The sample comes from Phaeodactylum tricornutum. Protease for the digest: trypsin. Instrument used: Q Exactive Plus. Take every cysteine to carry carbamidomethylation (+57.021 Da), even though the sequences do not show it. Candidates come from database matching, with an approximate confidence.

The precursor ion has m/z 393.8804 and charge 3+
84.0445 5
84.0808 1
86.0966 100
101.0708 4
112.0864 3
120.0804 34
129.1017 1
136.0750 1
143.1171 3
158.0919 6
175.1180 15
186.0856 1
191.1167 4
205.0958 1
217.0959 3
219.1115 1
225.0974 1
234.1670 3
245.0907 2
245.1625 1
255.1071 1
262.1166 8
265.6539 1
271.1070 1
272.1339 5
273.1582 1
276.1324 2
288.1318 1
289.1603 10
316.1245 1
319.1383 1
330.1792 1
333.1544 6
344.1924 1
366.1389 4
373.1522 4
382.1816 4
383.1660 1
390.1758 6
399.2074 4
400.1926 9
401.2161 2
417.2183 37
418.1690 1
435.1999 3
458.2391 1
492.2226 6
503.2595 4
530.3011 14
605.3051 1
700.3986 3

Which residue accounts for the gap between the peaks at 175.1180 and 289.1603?
Here the gap is 114.0423, a match for asparagine (N) with its residue mass of 114.0429.

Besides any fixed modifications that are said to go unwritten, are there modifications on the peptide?
The answer is no.

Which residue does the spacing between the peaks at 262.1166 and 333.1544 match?
The gap amounts to 71.0378; the matching residue is alanine (A) at residue mass 71.0371.

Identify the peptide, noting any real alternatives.
FNAFGLIQNR
Confidence in the match: 0.99

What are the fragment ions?
y1 = 175.1180, y2 = 289.1603, y3 = 417.2183, y4 = 530.3011, y4²⁺ = 265.6539, b2 = 262.1166, b3 = 333.1544, y1-NH3 = 158.0919, y2-NH3 = 272.1339, y3-H2O = 399.2074, y3-NH3 = 400.1926, b2-NH3 = 245.0907, b3-NH3 = 316.1245, internal NA = 186.0856, internal AF-CO = 191.1167, internal FG = 205.0958, internal AF = 219.1115, internal AFG = 276.1324, internal NAFG = 390.1758, Imm-Q-NH3 = 84.0445, Imm-L/I = 86.0966, Imm-Q = 101.0708, Imm-R-NH3 = 112.0864, Imm-F = 120.0804

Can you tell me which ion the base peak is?
At m/z 86.0966: Imm-L/I, corresponding to the immonium ion of leucine or isoleucine.

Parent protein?
Enoyl reductase (ER) domain-containing protein (PHATRDRAFT_30246, B7GA85), residues 288 to 297.

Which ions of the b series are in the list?
b2 and b3.